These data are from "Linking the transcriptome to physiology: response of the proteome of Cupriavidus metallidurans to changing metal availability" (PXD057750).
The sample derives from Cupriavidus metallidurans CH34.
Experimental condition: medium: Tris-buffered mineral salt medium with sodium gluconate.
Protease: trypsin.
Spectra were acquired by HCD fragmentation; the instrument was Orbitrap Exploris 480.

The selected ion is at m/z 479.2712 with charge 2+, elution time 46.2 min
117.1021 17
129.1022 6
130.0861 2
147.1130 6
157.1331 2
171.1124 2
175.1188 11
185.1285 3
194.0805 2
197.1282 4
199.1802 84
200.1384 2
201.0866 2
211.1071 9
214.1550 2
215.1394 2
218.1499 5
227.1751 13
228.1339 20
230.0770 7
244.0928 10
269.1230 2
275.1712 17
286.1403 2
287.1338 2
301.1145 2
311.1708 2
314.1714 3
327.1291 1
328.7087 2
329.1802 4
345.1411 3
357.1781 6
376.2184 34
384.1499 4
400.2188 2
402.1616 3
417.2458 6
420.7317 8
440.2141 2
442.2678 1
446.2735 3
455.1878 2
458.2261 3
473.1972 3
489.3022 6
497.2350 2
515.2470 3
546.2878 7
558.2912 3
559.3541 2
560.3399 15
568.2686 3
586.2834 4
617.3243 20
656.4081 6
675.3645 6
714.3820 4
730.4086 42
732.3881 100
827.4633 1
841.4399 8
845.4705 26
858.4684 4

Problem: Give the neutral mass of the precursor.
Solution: 956.528 Da = 2 × (m/z − 1.00728).

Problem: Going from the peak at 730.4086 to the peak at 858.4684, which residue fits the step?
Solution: The gap equals 128.0598 and corresponds to glutamine (Q), which has a residue mass of 128.0586.

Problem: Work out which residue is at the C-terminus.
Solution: Arginine [R].

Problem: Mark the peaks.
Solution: y1+ = 175.1188 | a2+ = 200.1384 | b2-NH3+ = 211.1071 | b2+ = 228.1339 | y2-NH3+ = 287.1338 | int. LAE = 314.1714 | y3-NH3+ = 400.2188 | y3+ = 417.2458 | y7-H2O++ = 420.7317 | y4+ = 546.2878 | y5+ = 617.3243 | y6+ = 730.4086 | y7-NH3+ = 841.4399 | y7+ = 858.4684

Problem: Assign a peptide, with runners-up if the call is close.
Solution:
  VQLAEIER (very high)
Probable co-eluting peptide: IIGDAITGAK, 2+, precursor 479.78. Ions: y1+ = 147.1130 | y2+ = 218.1499 | b2+ = 227.1751 | y3+ = 275.1712 | y4+ = 376.2184 | y5+ = 489.3022 | y6+ = 560.3399 | y7+ = 675.3645 | y8+ = 732.3881 | y9+ = 845.4705